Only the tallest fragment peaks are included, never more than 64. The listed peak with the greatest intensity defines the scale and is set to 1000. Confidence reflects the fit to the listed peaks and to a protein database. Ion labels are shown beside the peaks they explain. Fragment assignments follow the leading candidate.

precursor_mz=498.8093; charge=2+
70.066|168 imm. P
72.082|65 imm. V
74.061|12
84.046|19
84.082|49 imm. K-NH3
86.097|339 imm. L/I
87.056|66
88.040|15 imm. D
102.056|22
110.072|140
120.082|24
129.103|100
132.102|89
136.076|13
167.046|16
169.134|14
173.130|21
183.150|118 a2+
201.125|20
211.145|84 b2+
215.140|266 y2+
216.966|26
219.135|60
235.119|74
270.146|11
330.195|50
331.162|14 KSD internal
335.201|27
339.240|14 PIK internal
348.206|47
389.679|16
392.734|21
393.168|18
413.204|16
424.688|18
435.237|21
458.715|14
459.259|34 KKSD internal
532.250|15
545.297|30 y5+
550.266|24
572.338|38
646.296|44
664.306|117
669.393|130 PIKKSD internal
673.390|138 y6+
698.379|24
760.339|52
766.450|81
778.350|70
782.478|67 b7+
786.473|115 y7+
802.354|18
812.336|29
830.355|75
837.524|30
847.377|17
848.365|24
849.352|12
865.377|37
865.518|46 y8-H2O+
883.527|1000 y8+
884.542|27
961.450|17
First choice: IPIKKSDPV
Posterior probability: 98%
Modified residues: none; Elemental formula: C46H81N11O13; Calculated monoisotopic mass: 995.6015 Da; Precursor error: +2.5 ppm; Share of listed intensity explained: 61%; Bonds covered: 5 of 8; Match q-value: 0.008; Protein: Elongation factor 2 (EEF2, P13639); Location: 568-576; Observed mass: 995.604 Da; Order not fixed by the main ion series: K5-D7, P8-V9

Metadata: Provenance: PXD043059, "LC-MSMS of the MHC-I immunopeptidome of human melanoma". Sample origin: Homo sapiens. Recorded for this sample: extract: MHC class I immunoprecipitated peptides. No enzymatic digestion preceded the measurement of these peptides. Mass spectrometer: orbitrap.